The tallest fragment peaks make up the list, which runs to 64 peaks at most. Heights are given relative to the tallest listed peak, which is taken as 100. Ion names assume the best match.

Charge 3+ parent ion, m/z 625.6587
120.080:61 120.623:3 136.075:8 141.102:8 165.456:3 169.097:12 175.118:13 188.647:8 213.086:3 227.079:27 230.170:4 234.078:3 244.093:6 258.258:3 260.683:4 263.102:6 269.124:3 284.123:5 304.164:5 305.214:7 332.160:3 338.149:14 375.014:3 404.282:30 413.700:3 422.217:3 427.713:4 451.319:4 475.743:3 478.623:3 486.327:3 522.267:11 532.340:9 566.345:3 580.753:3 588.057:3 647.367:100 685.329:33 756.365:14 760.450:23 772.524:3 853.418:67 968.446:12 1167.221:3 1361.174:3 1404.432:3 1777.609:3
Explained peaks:
120.080 imm(F)
136.075 imm(Y)
141.102 internal-PA-CO
169.097 internal-PA
175.118 y1
213.086 internal-DP
244.093 internal-QD
263.102 internal-FD
284.123 internal-DPA
304.164 y2
305.214 cleaved tag
332.160 internal-PAY
404.282 b1
522.267 y4
532.340 b2
647.367 b3
685.329 y5
756.365 y6
760.450 b4
853.418 y7
968.446 y8
Potential peptides:
1. (tmtpro)-VQDLFDPAYFAER (99%)
Mods: a TMTpro tag on the N-terminus; Elemental formula: C81[13C]7H128N18[15N]2O25; Monoisotopic mass: 1873.9535 Da; Precursor mass error: +0.4 ppm; Explained intensity: 78%; Bond coverage: 11 of 12

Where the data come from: Cleaved with trypsin. The experiment used Orbitrap Exploris 480 as its mass spectrometer. Fragments with a clear isotope pattern were recalculated as singly charged ions.